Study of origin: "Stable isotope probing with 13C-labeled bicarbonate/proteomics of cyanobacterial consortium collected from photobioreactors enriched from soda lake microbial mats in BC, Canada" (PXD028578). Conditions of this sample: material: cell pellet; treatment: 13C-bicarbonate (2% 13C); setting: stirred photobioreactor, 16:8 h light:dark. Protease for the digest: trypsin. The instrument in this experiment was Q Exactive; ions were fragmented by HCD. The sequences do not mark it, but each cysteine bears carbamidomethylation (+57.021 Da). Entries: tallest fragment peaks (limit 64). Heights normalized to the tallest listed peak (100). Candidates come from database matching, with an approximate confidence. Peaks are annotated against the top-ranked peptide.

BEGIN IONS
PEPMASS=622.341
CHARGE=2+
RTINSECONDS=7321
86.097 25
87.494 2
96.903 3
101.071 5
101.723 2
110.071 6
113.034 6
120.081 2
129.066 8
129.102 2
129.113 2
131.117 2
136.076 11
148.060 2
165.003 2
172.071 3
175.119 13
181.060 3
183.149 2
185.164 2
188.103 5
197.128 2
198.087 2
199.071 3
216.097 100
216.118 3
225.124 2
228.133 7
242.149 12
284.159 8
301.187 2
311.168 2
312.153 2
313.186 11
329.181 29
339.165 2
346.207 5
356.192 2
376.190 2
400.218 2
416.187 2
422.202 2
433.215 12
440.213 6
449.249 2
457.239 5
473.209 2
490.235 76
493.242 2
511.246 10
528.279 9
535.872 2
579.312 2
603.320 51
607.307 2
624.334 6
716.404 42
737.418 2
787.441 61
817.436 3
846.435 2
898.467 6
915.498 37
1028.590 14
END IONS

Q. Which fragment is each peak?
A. 175.119 [y1 +R], 376.190 [y3 +SN], 433.215 [y4 +G], 490.235 [y5 +G], 603.320 [y6 +L], 716.404 [y7 +L], 787.441 [y8 +A], 915.498 [y9 +Q], 1028.590 [y10 +L], 216.097 [b2 +TN], 329.181 [b3 +L], 457.239 [b4 +Q], 528.279 [b5 +A], 416.187 [y4-NH3], 473.209 [y5-NH3], 898.467 [y9-NH3], 449.249 [y9-H2O++], 198.087 [b2-H2O], 199.071 [b2-NH3], 311.168 [b3-H2O], 312.153 [b3-NH3], 440.213 [b4-NH3], 511.246 [b5-NH3], 624.334 [b6-NH3], 737.418 [b7-NH3], 188.103 [a2], 301.187 [a3], 228.133 [NL internal], 242.149 [LQ internal], 313.186 [LQA internal], 356.192 [NLQ internal], 86.097 [L/I immonium], 101.071 [Q immonium], 129.113 [R immonium]

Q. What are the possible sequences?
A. TNLQALLGGSNR 99%

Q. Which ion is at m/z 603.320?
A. m/z 603.320 is identified as y6, representing the last 6 residues (LGGSNR), charge 1+.

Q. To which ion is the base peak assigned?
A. The ion b2 accounts for m/z 216.097: the first 2 residues (TN), charge 1+.

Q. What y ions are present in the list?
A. y1, y3, y4, y5, y6, y7, y8, y9 and y10.

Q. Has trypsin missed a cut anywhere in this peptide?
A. Count: 0.